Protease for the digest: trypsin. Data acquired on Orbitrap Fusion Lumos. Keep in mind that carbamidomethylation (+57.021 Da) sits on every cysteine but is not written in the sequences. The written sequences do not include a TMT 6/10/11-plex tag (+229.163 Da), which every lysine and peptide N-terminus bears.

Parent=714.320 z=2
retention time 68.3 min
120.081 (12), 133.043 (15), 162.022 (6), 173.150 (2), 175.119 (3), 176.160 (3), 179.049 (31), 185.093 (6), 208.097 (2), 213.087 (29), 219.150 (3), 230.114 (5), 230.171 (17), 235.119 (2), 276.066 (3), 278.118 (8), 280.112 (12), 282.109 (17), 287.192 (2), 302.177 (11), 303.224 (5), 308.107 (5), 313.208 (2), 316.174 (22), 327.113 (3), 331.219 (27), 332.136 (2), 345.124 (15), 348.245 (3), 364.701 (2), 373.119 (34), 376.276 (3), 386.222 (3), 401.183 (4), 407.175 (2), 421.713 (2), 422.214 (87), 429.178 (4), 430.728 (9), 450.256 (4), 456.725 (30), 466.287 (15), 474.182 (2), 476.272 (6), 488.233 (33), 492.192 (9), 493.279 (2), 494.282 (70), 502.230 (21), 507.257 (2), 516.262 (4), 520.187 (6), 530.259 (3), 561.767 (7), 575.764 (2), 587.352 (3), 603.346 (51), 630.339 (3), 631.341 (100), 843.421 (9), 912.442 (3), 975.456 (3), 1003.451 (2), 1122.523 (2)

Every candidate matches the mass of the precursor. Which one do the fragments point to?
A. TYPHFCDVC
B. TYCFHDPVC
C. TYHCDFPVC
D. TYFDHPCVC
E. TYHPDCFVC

Option E, TYHPDCFVC. The b and y ion matches total 6 for A, 5 for B, 6 for C, 5 for D and 11 for E.

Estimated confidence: firm
Annotated peaks: y1 (179.049), y2 (278.118), b1 (331.219), b2 (494.282), b3 (631.341), b4++ (364.701), b5 (843.421), b5++ (422.214), b6 (1003.451), b6++ (502.230), b7++ (575.764), y3-H2O (407.175), b2-H2O (476.272), a1 (303.224), a2 (466.287), a3 (603.346), a6 (975.456), internal PD-CO (185.093), internal PD (213.087), internal HP (235.119), internal DC (276.066), internal CF-CO (280.112), internal CF (308.107), internal PDC (373.119), internal PDCF (520.187), imm F (120.081), imm C(cam) (133.043), cleaved tag (230.171)